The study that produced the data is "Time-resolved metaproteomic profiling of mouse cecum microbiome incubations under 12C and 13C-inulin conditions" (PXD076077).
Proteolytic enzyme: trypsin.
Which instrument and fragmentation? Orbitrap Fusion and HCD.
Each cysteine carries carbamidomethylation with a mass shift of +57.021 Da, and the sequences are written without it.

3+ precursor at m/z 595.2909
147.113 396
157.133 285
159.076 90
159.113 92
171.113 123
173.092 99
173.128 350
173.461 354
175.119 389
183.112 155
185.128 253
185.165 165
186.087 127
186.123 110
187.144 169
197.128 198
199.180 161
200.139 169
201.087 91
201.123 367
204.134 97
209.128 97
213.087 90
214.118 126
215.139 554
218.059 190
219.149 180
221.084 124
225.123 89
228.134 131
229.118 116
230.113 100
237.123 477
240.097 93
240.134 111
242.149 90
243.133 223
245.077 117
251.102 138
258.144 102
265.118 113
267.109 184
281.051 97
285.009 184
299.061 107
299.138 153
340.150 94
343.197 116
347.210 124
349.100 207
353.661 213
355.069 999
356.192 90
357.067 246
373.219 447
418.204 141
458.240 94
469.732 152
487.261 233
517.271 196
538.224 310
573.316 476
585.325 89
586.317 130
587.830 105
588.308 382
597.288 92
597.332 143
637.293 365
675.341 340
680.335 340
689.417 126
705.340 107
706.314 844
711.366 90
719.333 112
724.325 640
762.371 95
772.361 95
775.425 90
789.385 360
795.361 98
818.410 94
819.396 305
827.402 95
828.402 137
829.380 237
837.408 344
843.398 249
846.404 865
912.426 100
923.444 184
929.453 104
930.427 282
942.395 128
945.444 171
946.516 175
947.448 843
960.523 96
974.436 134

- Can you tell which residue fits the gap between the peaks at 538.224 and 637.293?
  The interval measures 99.069 and matches valine (V), residue mass 99.068.

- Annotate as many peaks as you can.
  y8+	846.404
y9+	947.448
b7+	724.325
y3+	373.219
y1+	175.119
y5+	588.308
b6+	637.293
y7+	789.385
b8+	837.408
y6+	675.341
b5+	538.224
b8-H2O+	819.396
y9-NH3+	930.427
y8-NH3+	829.380
y4+	487.261
b7-H2O++	353.661
b2+	267.109
b9++	469.732
y8-H2O+	828.402
y7-NH3+	772.361
y3-NH3+	356.192

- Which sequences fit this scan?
  HEGVDVSITGNSTNPTR [0.99]

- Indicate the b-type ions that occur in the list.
  b2, b5, b6, b7, b8 and b9.

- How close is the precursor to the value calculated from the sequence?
  The theoretical value, m/z 595.2905, yields a relative error of +0.7 ppm.

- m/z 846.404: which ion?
  That's y8+ at m/z 846.404, in other words the last 8 residues (GNSTNPTR), charge 1+.

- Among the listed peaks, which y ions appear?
  y1, y3, y4, y5, y6, y7, y8 and y9.